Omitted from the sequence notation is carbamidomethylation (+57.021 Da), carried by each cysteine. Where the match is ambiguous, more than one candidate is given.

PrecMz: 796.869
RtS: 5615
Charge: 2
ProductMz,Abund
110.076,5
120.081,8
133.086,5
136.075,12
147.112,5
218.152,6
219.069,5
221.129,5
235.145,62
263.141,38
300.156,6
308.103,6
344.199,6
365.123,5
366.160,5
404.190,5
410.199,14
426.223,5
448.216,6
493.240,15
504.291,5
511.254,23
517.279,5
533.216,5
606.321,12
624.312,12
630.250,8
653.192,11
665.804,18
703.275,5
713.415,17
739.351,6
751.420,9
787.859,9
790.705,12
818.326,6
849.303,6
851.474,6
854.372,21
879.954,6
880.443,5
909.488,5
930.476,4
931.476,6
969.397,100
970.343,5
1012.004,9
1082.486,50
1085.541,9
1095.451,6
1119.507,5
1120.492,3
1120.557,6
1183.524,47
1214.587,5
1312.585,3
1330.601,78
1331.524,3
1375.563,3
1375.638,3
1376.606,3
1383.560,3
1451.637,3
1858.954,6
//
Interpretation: YVFTIDDDCFVAK (99%)
Modifications: only the fixed ones
Calculated monoisotopic mass: 1591.7228 Da
Share of listed intensity explained: 69%
Bonds covered: 9 of 12
Precursor neutral mass: 1591.723 Da
Residues the ladder does not order: Y1-V2, C9-V11
Assignments: 120.081 immonium F | 136.075 immonium Y | 147.112 y1 | 218.152 y2 | 235.145 a2 | 263.141 b2 | 410.199 b3 | 493.240 b4-H2O | 511.254 b4 | 606.321 b5-H2O | 624.312 y5 | 665.804 y11++ | 739.351 y6 | 787.859 parent-H2O++ | 854.372 y7 | 969.397 y8 | 1082.486 y9 | 1183.524 y10 | 1312.585 y11-H2O | 1330.601 y11 | 1375.563 b11

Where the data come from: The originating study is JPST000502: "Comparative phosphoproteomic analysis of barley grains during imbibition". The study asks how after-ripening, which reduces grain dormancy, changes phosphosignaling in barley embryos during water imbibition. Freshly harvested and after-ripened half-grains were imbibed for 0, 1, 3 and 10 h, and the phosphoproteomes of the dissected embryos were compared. The sample: organism: Hordeum vulgare; strain: Golden Promise; material: embryo; extract: phosphopeptide enrichment (HAMMOC, titania). Protease used: trypsin. Recorded on TripleTOF 5600.